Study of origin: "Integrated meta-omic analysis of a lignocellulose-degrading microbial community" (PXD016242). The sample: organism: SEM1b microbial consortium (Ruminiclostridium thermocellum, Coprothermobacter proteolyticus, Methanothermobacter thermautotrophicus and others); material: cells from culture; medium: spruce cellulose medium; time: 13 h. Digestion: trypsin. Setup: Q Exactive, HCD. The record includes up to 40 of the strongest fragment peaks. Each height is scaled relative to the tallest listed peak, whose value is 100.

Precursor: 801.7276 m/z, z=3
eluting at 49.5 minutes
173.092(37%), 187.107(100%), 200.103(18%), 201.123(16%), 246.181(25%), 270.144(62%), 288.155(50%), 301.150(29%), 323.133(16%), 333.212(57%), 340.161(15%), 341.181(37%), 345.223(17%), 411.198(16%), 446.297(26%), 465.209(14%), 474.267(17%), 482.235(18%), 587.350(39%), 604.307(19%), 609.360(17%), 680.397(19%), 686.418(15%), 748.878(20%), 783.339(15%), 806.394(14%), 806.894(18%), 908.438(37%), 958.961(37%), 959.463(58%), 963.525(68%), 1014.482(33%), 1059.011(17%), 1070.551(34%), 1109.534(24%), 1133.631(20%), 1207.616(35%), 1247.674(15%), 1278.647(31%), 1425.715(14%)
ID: SVTAQTGFDAFAHNFEAYLSVK - 99%
Molecular formula: C110H159N27O34; Calculated monoisotopic mass: 2402.1543 Da; Precursor error: +2.8 ppm; Matched intensity: 72%; Protein: Iron-containing alcohol dehydrogenase (Cthe_0394, A3DCF3); Position in protein: 187-208; Species: Acetivibrio thermocellus; Stretches of unproven order: S1-V2, A4-Q5, G7-F8, N14-E16, V21-K22
Ion assignments: 187.11 = b2 | 270.14 = b3-H2O | 959.46 = y17^2 M+1 | 333.21 = y3 | 288.16 = b3 | 341.18 = b4-H2O | 908.44 = y16^2 | 958.96 = y17^2 | 173.09 = internal-TA | 1207.62 = y10 | 1070.55 = y9 | 1014.48 = y18-NH3^2 | 1278.65 = y11 | 301.15 = internal-TAQ | 446.30 = y4 | 246.18 = y2 | 748.88 = y13^2 | 680.40 = y6 | 604.31 = y10^2 | 806.89 = y14^2 M+1 | 200.10 = internal-AQ | 609.36 = y5 | 201.12 = internal-VT | 1425.72 = y12 | 806.39 = y14^2